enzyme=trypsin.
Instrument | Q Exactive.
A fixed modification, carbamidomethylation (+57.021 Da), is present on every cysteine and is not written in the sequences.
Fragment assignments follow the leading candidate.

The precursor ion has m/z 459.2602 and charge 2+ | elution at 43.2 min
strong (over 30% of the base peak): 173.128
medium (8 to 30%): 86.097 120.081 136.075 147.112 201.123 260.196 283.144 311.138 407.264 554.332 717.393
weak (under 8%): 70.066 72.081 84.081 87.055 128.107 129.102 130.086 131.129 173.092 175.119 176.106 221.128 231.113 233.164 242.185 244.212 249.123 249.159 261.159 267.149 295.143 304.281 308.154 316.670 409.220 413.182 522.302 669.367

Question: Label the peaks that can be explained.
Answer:
147.112  y1 +K
260.196  y2 +L
407.264  y3 +F
554.332  y4 +F
717.393  y5 +Y
201.123  b2 +SL
129.102  y1-H2O
130.086  y1-NH3
242.185  y2-H2O
173.128  a2
233.164  internal-FL-CO
261.159  internal-FL
267.149  internal-FF-CO
283.144  internal-YF-CO
295.143  internal-FF
311.138  internal-YF
84.081  K-NH3 immonium
86.097  L/I immonium
120.081  F immonium
136.075  Y immonium

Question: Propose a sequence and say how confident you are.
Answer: SLYFFLK
Estimated probability: 99%
Other possibilities: none

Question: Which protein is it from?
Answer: Corepressor complex CRC230 (TGGT1_305340, S7VWG3), residues 1560 to 1566.

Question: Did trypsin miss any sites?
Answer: Zero missed sites.